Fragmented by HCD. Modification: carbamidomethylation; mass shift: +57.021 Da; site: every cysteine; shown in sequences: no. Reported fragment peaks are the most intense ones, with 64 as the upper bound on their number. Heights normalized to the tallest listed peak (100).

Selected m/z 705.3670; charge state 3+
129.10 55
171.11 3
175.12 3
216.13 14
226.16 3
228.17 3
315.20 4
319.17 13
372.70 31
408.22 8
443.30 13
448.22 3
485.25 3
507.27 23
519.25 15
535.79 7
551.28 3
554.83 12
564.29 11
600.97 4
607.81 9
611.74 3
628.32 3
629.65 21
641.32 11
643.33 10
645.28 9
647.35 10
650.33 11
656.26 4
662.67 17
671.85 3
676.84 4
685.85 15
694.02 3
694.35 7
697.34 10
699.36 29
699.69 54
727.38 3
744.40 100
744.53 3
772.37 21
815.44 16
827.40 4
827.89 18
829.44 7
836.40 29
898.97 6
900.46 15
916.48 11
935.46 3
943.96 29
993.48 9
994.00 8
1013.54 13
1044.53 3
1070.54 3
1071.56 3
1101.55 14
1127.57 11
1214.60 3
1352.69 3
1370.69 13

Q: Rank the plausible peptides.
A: KVSKQEEASGGPTAPKAESGR
Probability: 99%
Alternative assignments: none in contention

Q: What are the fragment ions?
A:
y1	175.12
internal SK	216.13
internal PK	226.16
b2	228.17
b3	315.20
y3	319.17
y7++	372.70
y8++	408.22
b4	443.30
y4	448.22
b9-H2O++	485.25
y10++	507.27
y5	519.25
y11++	535.79
b11++	551.28
y12++	564.29
y13++	607.81
y19+++	629.65
b13-H2O++	641.32
y14++	643.33
y6	647.35
b13++	650.33
y20+++	662.67
b14-H2O++	676.84
b14++	685.85
precursor-H2O+++	699.36
precursor-NH3+++	699.69
y7-NH3	727.38
y7	744.40
y16++	772.37
y8	815.44
y17-H2O++	827.40
y17-NH3++	827.89
b7	829.44
y17++	836.40
y18++	900.46
y9	916.48
y19-NH3++	935.46
y19++	943.96
y20++	993.48
y10	1013.54
b10	1044.53
y11	1070.54
b11	1101.55
y12	1127.57
y13	1214.60
b14-H2O	1352.69
b14	1370.69